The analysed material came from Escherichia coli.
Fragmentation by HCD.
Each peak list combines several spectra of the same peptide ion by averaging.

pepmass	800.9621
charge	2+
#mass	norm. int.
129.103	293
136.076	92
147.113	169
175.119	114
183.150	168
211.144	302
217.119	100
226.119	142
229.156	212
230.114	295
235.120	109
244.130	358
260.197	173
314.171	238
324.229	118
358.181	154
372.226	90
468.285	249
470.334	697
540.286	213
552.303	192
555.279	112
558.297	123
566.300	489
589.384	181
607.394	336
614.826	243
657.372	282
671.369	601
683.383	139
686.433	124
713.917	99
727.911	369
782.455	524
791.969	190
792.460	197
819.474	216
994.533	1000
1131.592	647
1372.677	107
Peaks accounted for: 147.113 is y1; 260.197 is y2; 470.334 is y4; 607.394 is y5; 819.474 is y7; 686.433 is y12 2+; 683.383 is b6; 782.455 is b7; 994.533 is b9; 1131.592 is b10; 566.300 is b10 2+; 614.826 is b11 2+; 671.369 is b12 2+; 727.911 is b13 2+; 129.103 is y1-H2O; 358.181 is a3; 183.150 is int(PL-CO); 211.144 is int(PL); 235.120 is int(HP); 324.229 is int(PLL)
Match: NDRLAIVPDHPLLK (confidence 99%)
Theoretical neutral mass: 1599.9097 Da | Share of listed intensity explained: 66% | Protein: Exoribonuclease 2 (rnb, P30850) | Protein positions: 94-107